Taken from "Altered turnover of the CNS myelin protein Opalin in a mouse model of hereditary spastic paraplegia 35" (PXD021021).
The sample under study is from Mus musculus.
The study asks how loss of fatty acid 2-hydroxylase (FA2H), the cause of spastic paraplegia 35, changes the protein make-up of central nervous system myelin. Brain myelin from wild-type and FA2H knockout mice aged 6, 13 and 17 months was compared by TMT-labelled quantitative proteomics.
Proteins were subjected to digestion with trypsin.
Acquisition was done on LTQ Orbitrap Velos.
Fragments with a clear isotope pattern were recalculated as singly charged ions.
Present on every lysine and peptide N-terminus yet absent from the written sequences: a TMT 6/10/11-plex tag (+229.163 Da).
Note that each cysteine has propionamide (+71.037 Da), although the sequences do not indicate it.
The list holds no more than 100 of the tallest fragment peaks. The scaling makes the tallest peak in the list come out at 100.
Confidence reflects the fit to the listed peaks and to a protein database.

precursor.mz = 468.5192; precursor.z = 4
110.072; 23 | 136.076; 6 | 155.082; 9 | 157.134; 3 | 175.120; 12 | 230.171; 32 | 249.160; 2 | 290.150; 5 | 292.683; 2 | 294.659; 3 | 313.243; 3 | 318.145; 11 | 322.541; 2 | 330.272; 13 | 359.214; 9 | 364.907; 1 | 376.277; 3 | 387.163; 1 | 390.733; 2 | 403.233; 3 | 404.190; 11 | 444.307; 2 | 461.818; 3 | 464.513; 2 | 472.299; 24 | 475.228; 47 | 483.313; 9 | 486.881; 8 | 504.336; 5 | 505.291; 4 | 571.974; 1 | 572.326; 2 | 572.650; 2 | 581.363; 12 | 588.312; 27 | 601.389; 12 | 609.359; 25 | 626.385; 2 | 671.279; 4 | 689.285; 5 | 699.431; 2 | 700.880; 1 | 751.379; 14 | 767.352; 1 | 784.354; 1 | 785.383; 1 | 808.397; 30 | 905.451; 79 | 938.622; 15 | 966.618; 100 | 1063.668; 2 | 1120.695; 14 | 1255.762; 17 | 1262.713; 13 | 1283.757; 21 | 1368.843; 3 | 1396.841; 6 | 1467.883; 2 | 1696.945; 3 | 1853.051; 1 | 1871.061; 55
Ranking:
  EIHKPGYLANDR, probability 99%
PTMs: only the fixed ones
Elemental formula: C78[13C]8H137N21[15N]2O23
Theoretical neutral mass: 1870.0467 Da
Share of listed intensity explained: 86%
Bonds covered: 11 of 11
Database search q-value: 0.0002
Source protein: Radixin (Rdx, P26043)
Location: 140-151
Organism: Mus musculus
Precursor neutral mass: 1870.048 Da
Order not shown by the fragments: none
Ion assignments:
- 966.62: b4
- 905.45: y8
- 1871.06: precursor
- 475.23: y4
- 230.17: intact tag
- 808.40: y7
- 588.31: y5
- 609.36: b3
- 472.30: b2
- 110.07: H immonium
- 1283.76: b7
- 1255.76: a7
- 938.62: a4
- 751.38: y6
- 1120.70: b6
- 1262.71: y9
- 581.36: a3
- 175.12: y1
- 318.15: int(PGY)
- 404.19: y3
- 155.08: int(PG)
- 359.21: b1
- 1396.84: b8
- 136.08: Y immonium
- 290.15: y2
- 1368.84: a8
- 1696.95: b11
- 294.66: y5^2
- 444.31: a2
- 1063.67: b5
- 1467.88: b9
- 387.16: y3-NH3